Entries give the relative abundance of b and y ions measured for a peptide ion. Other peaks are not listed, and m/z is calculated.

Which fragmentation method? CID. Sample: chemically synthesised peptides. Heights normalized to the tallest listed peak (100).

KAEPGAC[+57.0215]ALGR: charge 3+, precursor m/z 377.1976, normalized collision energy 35
165.095 1 b3++
173.116 6 y3++
175.119 4 y1
200.139 1 b2
208.634 15 y4++
213.621 1 b4++
232.140 50 y2
242.132 3 b5++
277.650 25 b6++
288.650 53 y5++
324.168 8 y6++
329.182 26 b3
345.224 52 y3
357.666 100 b7++
393.184 65 b8++
401.205 28 y8++
416.262 84 y4
426.235 4 b4
449.726 82 b9++
465.727 7 y9++
478.237 8 b10++
483.256 21 b5
501.245 4 y10++
554.293 33 b6
576.292 24 y5
647.329 4 y6
704.351 1 y7
714.324 8 b7
785.361 8 b8

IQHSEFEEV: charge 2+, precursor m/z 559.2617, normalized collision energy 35
242.150 1 b2
247.129 6 y2
298.145 1 b5++
371.680 2 b6++
376.171 3 y3
379.209 4 b3
436.201 8 b7++
466.241 2 b4
500.722 100 b8++
502.720 1 y8++
523.240 7 y4
595.283 10 b5
652.282 1 y5
739.314 2 y6
742.352 16 b6
871.394 41 b7
876.373 2 y7
1000.437 23 b8
1004.432 1 y8

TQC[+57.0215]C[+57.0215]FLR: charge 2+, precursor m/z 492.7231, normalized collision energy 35
175.119 5 y1
230.114 29 b2
288.203 4 y2
378.170 4 y5++
390.144 5 b3
435.271 5 y3
442.199 5 y6++
550.175 1 b4
595.302 13 y4
697.243 2 b5
755.333 100 y5
810.327 4 b6
883.391 1 y6

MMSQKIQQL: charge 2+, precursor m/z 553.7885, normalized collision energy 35
260.160 18 y2
263.088 33 b2
315.203 1 y5++
350.120 7 b3
360.183 1 b6++
379.232 1 y6++
388.219 10 y3
422.748 14 y7++
424.212 4 b7++
478.179 9 b4
488.241 50 b8++
488.268 50 y8++
501.303 10 y4
606.274 11 b5
629.398 15 y5
719.358 26 b6
757.457 10 y6
844.489 100 y7
847.416 53 b7
975.475 10 b8
975.529 10 y8

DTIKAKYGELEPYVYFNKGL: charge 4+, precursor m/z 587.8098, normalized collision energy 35
189.123 1 y2
216.134 1 y4++
217.082 1 b2
229.634 9 b4++
265.153 1 b5++
274.157 1 b7+++
289.668 2 y5++
293.164 1 b8+++
317.218 1 y3
329.200 1 b6++
330.166 1 b3
336.178 1 b9+++
416.887 1 b11+++
431.261 9 y4
439.243 1 b8++
449.238 1 b12+++
458.261 1 b4
502.266 1 y8++
503.764 3 b9++
529.298 2 b5
550.792 4 y9++
560.306 3 b10++
578.330 22 y5
615.314 1 y10++
624.827 3 b11++
630.993 1 y16+++
657.393 2 b6
673.354 8 b12++
673.691 8 y17+++
678.007 1 b17+++
739.712 12 b19+++
741.393 47 y6
745.068 1 y19+++
754.885 53 b13++
804.419 100 b14++
820.456 1 b7
840.461 4 y7
846.419 1 y14++
877.478 1 b8
885.951 13 b15++
910.467 1 y15++
959.485 1 b16++
1003.525 1 y8
1006.520 1 b9
1016.507 1 b17++
1066.575 1 y18++
1080.554 1 b18++
1100.578 1 y9
1109.065 1 b19++
1119.604 1 b10
1248.647 1 b11
1345.700 1 b12

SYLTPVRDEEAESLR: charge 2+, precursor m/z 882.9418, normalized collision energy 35
251.103 3 b2
288.203 4 y2
364.187 8 b3
375.235 49 y3
409.232 1 b7++
417.204 1 y7++
465.234 10 b4
466.745 1 b8++
504.278 5 y4
531.267 1 b9++
552.768 6 y9++
562.287 1 b5
575.315 82 y5
595.788 1 b10++
602.302 1 y10++
631.307 2 b11++
650.828 34 y11++
661.356 1 b6
695.828 1 b12++
701.352 19 y12++
704.357 47 y6
739.344 2 b13++
757.894 14 y13++
817.457 22 b7
833.400 100 y7
839.426 5 y14++
932.484 96 b8
948.427 38 y8
1061.526 42 b9
1104.528 1 y9
1190.569 85 b10
1203.596 1 y10
1261.606 15 b11
1300.649 5 y11
1390.649 77 b12
1401.697 2 y12
1477.681 14 b13
1514.781 1 y13
1590.765 28 b14

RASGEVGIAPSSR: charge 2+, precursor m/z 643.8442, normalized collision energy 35
228.146 2 b2
262.151 2 y2
300.659 1 b6++
315.178 2 b3
329.169 1 b7++
344.193 1 y7++
349.183 1 y3
372.199 2 b4
385.711 1 b8++
421.230 2 b9++
446.236 23 y4
458.248 1 y9++
469.756 1 b10++
501.242 40 b5
513.272 2 b11++
517.273 18 y5
565.794 1 y12++
600.310 7 b6
630.357 5 y6
657.331 12 b7
687.378 17 y7
770.416 31 b8
786.447 47 y8
841.453 100 b9
915.489 4 y9
938.505 1 b10
972.511 6 y10
1025.537 7 b11
1059.543 20 y11
1112.569 18 b12
1130.580 37 y12

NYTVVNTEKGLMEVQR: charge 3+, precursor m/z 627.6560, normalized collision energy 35
266.148 1 y4++
278.114 8 b2
303.178 1 y2
331.668 1 y5++
379.161 2 b3
388.210 1 y6++
402.246 2 y3
478.230 1 b4
480.768 1 y8++
525.267 1 b9++
531.289 5 y4
545.290 2 y9++
577.298 2 b5
595.814 3 y10++
610.320 13 b11++
652.835 6 y11++
662.329 7 y5
675.840 2 b12++
691.341 1 b6
702.369 26 y12++
740.361 3 b13++
751.903 32 y13++
775.413 1 y6
789.895 2 b14++
792.389 1 b7
802.427 100 y14++
832.435 2 y7
853.925 1 b15++
883.959 1 y15++
921.431 1 b8
960.530 1 y8
1049.526 1 b9
1089.572 1 y9
1106.548 1 b10
1190.620 1 y10
1219.632 1 b11
1350.672 1 b12
1479.715 1 b13

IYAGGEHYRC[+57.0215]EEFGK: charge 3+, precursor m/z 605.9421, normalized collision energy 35
204.134 1 y2
277.155 11 b2
305.148 1 y5++
348.192 2 b3
351.203 2 y3
385.163 1 y6++
405.213 1 b4
446.203 1 b8++
462.235 1 b5
463.213 1 y7++
480.245 1 y4
524.254 1 b9++
544.745 1 y8++
591.277 1 b6
604.269 1 b10++
609.288 1 y5
613.275 1 y9++
668.791 1 b11++
677.796 1 y10++
706.307 6 y11++
728.336 1 b7
733.312 3 b12++
734.817 16 y12++
770.336 100 y13++
806.846 1 b13++
835.357 1 b14++
851.868 39 y14++
891.400 1 b8
925.420 1 y7
1047.501 1 b9
1088.483 1 y8
1225.542 1 y9
1336.574 1 b11
1354.584 1 y10
1411.606 1 y11

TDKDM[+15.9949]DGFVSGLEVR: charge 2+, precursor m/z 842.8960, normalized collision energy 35
274.187 11 y2
345.177 3 b3
380.222 1 y7++
390.147 1 b7++
403.230 8 y3
460.204 11 b4
482.267 1 y9++
513.216 1 b9++
516.314 3 y4
556.732 1 b10++
573.336 19 y5
585.243 1 b11++
607.239 4 b5
613.298 1 y11++
660.367 63 y6
670.811 1 y12++
706.306 1 b13++
722.266 48 b6
734.859 63 y13++
755.840 1 b14++
759.436 34 y7
779.288 4 b7
792.372 8 y14++
906.504 11 y8
926.356 9 b8
963.526 100 y9
1025.424 20 b9
1078.553 21 y10
1112.456 7 b10
1169.478 2 b11
1225.588 17 y11
1282.562 6 b12
1340.615 22 y12
1411.605 12 b13
1468.710 2 y13
1510.673 6 b14

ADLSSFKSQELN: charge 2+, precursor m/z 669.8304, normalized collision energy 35
187.071 1 b2
246.145 10 y2
300.155 7 b3
375.187 5 y3
375.195 5 b7++
387.187 10 b4
433.224 1 y7++
474.219 6 b5
476.740 1 y8++
482.740 2 b9++
503.246 6 y4
520.256 3 y9++
547.262 25 b10++
576.798 27 y10++
590.278 57 y5
603.804 100 b11++
621.288 20 b6
634.312 4 y11++
718.373 24 y6
749.383 14 b7
836.415 8 b8
865.441 29 y7
952.473 29 y8
964.473 24 b9
1039.505 22 y9
1093.516 53 b10
1152.589 1 y10
1206.600 50 b11

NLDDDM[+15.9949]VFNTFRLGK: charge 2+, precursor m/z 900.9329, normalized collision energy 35
317.218 13 y3
343.161 4 b3
458.188 8 b4
473.319 29 y4
491.777 1 y8++
541.311 4 y9++
573.215 22 b5
614.829 32 y10++
620.388 34 y5
672.342 69 y11++
720.250 16 b6
721.436 57 y6
729.856 87 y12++
742.827 5 b12++
787.369 74 y13++
799.369 4 b13++
819.319 32 b7
827.880 7 b14++
835.478 73 y7
843.911 26 y14++
966.387 19 b8
982.547 100 y8
1080.430 6 b9
1081.615 32 y9
1181.478 6 b10
1228.651 44 y10
1328.546 3 b11
1343.678 14 y11
1458.705 7 y12
1484.647 18 b12
1573.732 14 y13
1597.732 12 b13
1654.753 7 b14

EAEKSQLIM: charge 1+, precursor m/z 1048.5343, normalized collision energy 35
330.130 2 b3
376.226 1 y3
458.225 4 b4
504.285 1 y4
545.257 4 b5
591.317 1 y5
673.315 9 b6
719.412 9 y6
786.399 34 b7
848.455 6 y7
899.483 100 b8
919.492 2 y8